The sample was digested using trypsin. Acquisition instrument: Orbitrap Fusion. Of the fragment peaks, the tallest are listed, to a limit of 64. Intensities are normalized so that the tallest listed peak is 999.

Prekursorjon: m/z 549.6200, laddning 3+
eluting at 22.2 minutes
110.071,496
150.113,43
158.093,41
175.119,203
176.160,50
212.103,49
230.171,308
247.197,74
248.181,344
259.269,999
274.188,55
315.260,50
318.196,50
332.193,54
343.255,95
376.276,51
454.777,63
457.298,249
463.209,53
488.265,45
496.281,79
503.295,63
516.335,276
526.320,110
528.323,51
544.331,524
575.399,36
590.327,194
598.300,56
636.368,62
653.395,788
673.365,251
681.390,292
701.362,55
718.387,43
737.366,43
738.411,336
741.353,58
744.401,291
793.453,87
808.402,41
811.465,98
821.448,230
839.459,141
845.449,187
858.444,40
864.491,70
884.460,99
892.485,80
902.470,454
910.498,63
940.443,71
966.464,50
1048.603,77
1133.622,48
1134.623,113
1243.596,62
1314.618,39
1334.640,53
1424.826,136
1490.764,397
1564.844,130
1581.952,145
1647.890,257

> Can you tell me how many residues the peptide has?
13 residues in total.

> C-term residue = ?
Arginine, R.

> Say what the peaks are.
110.071 -> immonium H | 158.093 -> y1-NH3 | 175.119 -> y1 | 230.171 -> intact tag | 315.260 -> a1 | 332.193 -> b4-H2O++ | 343.255 -> b1 | 457.298 -> b2 | 503.295 -> y4 | 516.335 -> a3 | 526.320 -> b3-H2O | 544.331 -> b3 | 590.327 -> y5 | 653.395 -> a4 | 673.365 -> y6-CH4SO | 681.390 -> b4 | 737.366 -> y6 | 738.411 -> b5 | 744.401 -> y7-CH4SO | 808.402 -> y7 | 811.465 -> a6 | 821.448 -> b6-H2O | 839.459 -> b6 | 845.449 -> y8-CH4SO | 892.485 -> b7-H2O | 902.470 -> y9-CH4SO | 910.498 -> b7 | 966.464 -> y9

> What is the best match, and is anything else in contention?
[TMT6plex]-LNSHGTAM[Oxidation]SNTLR
Probability correct: 0.99

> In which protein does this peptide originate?
Uncharacterized MFS-type transporter YhcA (yhcA, P54585), residues 391 to 403.

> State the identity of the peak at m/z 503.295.
m/z 503.295 is identified as y4, representing the last 4 residues (NTLR), charge 1+.

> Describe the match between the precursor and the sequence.
Calculated m/z: 549.6209; error: -1.7 ppm.

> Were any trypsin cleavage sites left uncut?
No site was missed.